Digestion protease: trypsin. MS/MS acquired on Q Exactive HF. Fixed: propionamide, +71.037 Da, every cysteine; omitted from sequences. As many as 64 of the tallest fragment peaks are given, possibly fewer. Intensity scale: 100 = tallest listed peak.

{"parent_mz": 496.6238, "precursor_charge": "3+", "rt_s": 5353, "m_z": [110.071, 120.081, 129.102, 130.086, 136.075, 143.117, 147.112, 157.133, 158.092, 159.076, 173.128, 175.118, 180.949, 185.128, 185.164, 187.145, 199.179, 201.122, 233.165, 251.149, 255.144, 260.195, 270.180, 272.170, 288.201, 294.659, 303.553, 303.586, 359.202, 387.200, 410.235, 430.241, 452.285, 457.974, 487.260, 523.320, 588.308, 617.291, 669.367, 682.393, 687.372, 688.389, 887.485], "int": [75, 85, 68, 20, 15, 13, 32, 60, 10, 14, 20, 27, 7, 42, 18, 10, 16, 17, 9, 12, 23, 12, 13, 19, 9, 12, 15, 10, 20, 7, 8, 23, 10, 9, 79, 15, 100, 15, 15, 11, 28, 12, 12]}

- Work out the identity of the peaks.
  y1 +R = 175.118, y2 +P = 272.170, y3 +S = 359.202, y4 +A = 430.241, y5 +G = 487.260, y6 +T = 588.308, y6++ = 294.659, y7 +V = 687.372, y9 +SL = 887.485, b2 +AL = 185.128, y1-NH3 = 158.092, y2-NH3 = 255.144, y7-H2O = 669.367, a2 = 157.133, internal-TG = 159.076, internal-SL-CO = 173.128, internal-SL = 201.122, internal-LVG = 270.180, F immonium = 120.081

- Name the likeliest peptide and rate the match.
  ALVGLFSLVTGASPR (confidence 0.99)

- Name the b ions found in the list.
  b2.